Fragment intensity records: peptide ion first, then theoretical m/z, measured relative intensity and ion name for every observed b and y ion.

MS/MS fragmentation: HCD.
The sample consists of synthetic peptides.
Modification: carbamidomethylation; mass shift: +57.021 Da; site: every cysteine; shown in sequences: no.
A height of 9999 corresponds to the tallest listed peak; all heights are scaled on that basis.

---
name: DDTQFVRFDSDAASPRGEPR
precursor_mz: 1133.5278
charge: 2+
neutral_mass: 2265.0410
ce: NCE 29
ions:
- [175.119, 149, "y1+"]
- [272.172, 3833, "y2+"]
- [458.236, 548, "y4+"]
- [711.390, 345, "y6+"]
- [798.422, 181, "y7+"]
- [862.405, 245, "b7+"]
- [940.496, 5405, "y9+"]
- [967.977, 549, "y17++"]
- [997.946, 1870, "b18++"]
- [1009.474, 2553, "b8+"]
- [1018.501, 9999, "y18++"]
- [1046.472, 1709, "b19++"]
- [1076.014, 9838, "y19++"]
- [1142.555, 3657, "y11+"]
- [1211.533, 256, "b10+"]
- [1326.560, 3269, "b11+"]
- [1994.884, 177, "b18+"]

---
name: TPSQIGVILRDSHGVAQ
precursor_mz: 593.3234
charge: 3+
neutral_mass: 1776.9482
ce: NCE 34
ions:
- [147.076, 9999, "y1+"]
- [199.108, 4538, "b2+"]
- [218.114, 8046, "y2+"]
- [286.140, 1015, "b3+"]
- [374.203, 807, "y4+"]
- [414.198, 2057, "b4+"]
- [527.282, 923, "b5+"]
- [548.299, 526, "y10++"]
- [590.838, 301, "b11++"]
- [597.833, 558, "y11++"]
- [598.294, 454, "y6+"]
- [626.344, 3213, "y12++"]
- [634.354, 504, "b12++"]
- [682.886, 3430, "y13++"]
- [683.372, 1745, "b7+"]
- [702.883, 654, "b13++"]
- [731.394, 4404, "b14++"]
- [746.915, 1284, "y14++"]
- [780.928, 938, "b15++"]
- [790.431, 4985, "y15++"]
- [816.447, 655, "b16++"]
- [838.958, 1102, "y16++"]
- [869.422, 743, "y8+"]
- [1095.591, 1099, "y10+"]
- [1251.680, 2009, "y12+"]
- [1364.765, 562, "y13+"]

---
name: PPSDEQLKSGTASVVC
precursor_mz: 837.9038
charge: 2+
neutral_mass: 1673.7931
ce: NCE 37
ions:
- [179.048, 9999, "y1+"]
- [195.113, 601, "b2+"]
- [278.117, 4843, "y2+"]
- [282.145, 682, "b3+"]
- [397.172, 3325, "b4+"]
- [448.230, 184, "b8++"]
- [491.746, 639, "b9++"]
- [520.256, 226, "b10++"]
- [526.214, 1910, "b5+"]
- [570.780, 196, "b11++"]
- [606.299, 622, "b12++"]
- [649.815, 1092, "b13++"]
- [654.273, 3767, "b6+"]
- [699.349, 452, "b14++"]
- [767.357, 5922, "b7+"]
- [895.452, 2600, "b8+"]
- [908.451, 328, "y9+"]
- [982.484, 1075, "b9+"]
- [1039.505, 274, "b10+"]
- [1140.553, 429, "b11+"]
- [1211.590, 428, "b12+"]
- [1298.622, 529, "b13+"]
- [1397.691, 329, "b14+"]

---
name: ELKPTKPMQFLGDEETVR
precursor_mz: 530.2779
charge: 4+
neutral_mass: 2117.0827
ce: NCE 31
ions:
- [175.119, 4148, "y1+"]
- [188.121, 469, "y3++"]
- [243.134, 1268, "b2+"]
- [274.187, 2605, "y2+"]
- [371.229, 472, "b3+"]
- [374.677, 149, "y6++"]
- [375.235, 9999, "y3+"]
- [463.262, 94, "b8++"]
- [504.278, 6786, "y4+"]
- [527.292, 510, "b9++"]
- [569.329, 310, "b5+"]
- [597.293, 1100, "y10++"]
- [600.826, 1355, "b10++"]
- [633.320, 2490, "y5+"]
- [657.368, 594, "b11++"]
- [685.879, 359, "b12++"]
- [697.424, 339, "b6+"]
- [743.392, 1988, "b13++"]
- [748.347, 842, "y6+"]
- [805.369, 2719, "y7+"]
- [807.913, 433, "b14++"]
- [918.453, 185, "y8+"]
- [1053.576, 192, "b9+"]